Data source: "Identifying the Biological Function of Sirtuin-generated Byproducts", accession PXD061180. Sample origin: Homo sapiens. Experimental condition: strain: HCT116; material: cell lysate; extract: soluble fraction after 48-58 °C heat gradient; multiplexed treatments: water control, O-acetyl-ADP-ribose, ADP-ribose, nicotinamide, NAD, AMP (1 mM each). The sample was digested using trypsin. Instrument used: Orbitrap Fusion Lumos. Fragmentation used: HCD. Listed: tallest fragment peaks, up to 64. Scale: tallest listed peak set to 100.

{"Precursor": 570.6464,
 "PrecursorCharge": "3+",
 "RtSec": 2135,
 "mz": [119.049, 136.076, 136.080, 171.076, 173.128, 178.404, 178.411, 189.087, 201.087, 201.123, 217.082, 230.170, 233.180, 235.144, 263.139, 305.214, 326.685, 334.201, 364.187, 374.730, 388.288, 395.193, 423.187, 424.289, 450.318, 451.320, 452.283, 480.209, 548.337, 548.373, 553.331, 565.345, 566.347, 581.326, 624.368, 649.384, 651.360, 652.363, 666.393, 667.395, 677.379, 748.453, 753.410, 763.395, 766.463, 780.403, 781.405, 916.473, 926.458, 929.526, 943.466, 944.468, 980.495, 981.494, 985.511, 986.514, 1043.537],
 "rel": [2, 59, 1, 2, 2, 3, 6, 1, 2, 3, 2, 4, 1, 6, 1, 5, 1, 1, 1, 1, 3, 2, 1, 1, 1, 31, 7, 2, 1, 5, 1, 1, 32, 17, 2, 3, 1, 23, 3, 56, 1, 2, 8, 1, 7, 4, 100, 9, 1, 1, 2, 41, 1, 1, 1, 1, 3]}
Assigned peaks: 781.405 [b4], 136.076 [immonium Y], 667.395 [y3], 944.468 [b5], 566.347 [y2], 451.320 [y1], 652.363 [b3], 581.326 [b2], 916.473 [a5], 753.410 [a4], 766.463 [y4], 452.283 [b1], 235.144 [YV-CO internal], 305.214 [intact tag], 201.123 [VT internal], 1043.537 [b6], 649.384 [y3-H2O], 217.082 [TD internal], 201.087 [EA internal], 173.128 [VT-CO internal], 748.453 [y4-H2O], 624.368 [a3], 334.201 [y3²⁺], 189.087 [TD-CO internal], 263.139 [YV internal], 929.526 [y5], 763.395 [b4-H2O], 926.458 [b5-H2O], 424.289 [a1], 364.187 [YVT internal], 374.730 [y4-H2O²⁺], 553.331 [a2], 548.337 [y2-H2O]
Proposed peptide: (tmtpro)-FEAEYVTDK(tmtpro)
Conf.: almost certain
Mods: a TMTpro tag on the N-terminus and a TMTpro tag on K9
Precursor mass error: +0.3 ppm
Share of listed intensity explained: 89%
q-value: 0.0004
Source protein: Motile sperm domain-containing protein 2 (MOSPD2, Q8NHP6)
Position in protein: 20-28
Order not shown by the fragments: none